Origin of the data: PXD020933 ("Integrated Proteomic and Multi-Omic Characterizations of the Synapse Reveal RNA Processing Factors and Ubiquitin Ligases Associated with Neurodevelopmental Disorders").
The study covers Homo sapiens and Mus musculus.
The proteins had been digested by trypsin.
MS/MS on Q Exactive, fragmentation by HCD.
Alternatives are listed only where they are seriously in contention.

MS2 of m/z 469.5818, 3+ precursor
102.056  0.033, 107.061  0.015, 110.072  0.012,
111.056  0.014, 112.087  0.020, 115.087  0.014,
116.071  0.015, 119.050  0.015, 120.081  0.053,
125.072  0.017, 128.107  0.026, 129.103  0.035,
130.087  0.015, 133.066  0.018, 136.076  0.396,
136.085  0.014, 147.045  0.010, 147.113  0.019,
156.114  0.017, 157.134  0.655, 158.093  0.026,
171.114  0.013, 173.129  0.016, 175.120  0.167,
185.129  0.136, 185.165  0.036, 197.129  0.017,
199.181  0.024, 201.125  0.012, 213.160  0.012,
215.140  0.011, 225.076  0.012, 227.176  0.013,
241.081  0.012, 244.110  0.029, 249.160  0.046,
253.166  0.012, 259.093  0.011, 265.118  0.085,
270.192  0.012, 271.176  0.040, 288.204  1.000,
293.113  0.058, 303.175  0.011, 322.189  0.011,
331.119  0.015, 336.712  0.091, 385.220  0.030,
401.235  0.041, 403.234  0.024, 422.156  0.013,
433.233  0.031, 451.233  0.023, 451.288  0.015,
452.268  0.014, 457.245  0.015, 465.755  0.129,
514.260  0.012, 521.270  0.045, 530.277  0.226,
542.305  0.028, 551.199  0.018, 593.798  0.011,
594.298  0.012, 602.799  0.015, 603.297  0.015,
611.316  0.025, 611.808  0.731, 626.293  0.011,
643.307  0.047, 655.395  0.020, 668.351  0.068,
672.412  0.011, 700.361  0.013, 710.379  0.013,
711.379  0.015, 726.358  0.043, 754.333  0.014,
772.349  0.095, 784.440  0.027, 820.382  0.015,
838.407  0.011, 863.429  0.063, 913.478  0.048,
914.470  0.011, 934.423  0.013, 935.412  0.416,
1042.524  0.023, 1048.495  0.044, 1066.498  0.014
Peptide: ALYEQ[+0.9840]EIRDLR
Certainty: very strong
Other possibilities: none close
Modified residues: deamidation on Q5
Explained intensity: 73%
Bond coverage: 9 of 10
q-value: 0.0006
Neutral mass: 1405.724 Da
Order not fixed by the main ion series: I7-R8
Ions assigned:
  288.204 y2+
  611.808 y9++
  157.134 a2+
  136.076 Imm-Y
  530.277 y8++
  175.120 y1+
  185.129 b2+
  465.755 y7++
  336.712 y5++
  265.118 YE-CO internal
  668.351 y10++
  293.113 YE internal
  913.478 y7-NH3+
  521.270 y8-H2O++
  401.235 y6++
  271.176 y2-NH3+
  102.056 Imm-E
  385.220 y3-H2O+
  542.305 y4-NH3+
  784.440 y6-NH3+
  158.093 y1-NH3+
  403.234 y3+
  1042.524 y8-NH3+
  655.395 y5-NH3+
  112.087 Imm-R-NH3
  551.199 YEQ[+0.9840]E internal
  603.297 y9-NH3++
  602.799 y9-H2O++
  457.245 y7-NH3++
  422.156 YEQ[+0.9840] internal
  270.192 y2-H2O+
  241.081 EQ[+0.9840]-H2O internal
  514.260 EIRD internal
  259.093 EQ[+0.9840] internal
  672.412 y5+